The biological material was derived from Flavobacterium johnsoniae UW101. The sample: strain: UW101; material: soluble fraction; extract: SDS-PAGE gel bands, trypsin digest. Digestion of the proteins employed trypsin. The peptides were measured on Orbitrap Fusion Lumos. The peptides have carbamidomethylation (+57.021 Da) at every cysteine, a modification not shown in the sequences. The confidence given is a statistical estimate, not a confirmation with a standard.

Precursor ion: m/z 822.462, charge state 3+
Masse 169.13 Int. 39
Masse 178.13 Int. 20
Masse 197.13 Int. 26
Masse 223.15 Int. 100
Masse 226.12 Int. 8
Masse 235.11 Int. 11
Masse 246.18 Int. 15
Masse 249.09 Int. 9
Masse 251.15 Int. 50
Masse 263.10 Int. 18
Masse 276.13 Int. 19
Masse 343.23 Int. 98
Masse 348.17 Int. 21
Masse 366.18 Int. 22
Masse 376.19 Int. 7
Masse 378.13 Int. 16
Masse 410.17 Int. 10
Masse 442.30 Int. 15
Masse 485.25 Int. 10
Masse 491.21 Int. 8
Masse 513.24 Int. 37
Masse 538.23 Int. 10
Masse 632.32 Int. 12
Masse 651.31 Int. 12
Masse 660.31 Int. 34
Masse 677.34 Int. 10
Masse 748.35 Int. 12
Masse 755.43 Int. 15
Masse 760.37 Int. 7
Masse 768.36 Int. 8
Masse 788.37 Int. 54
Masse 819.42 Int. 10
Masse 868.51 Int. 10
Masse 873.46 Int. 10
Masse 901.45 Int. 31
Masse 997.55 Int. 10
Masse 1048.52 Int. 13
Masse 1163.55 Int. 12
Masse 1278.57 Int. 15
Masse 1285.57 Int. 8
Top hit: DSKLAGINSLTITLLAESLKSYK
ID confidence: tentative
Precursor neutral mass: 2464.364 Da
Ion assignments: no assignments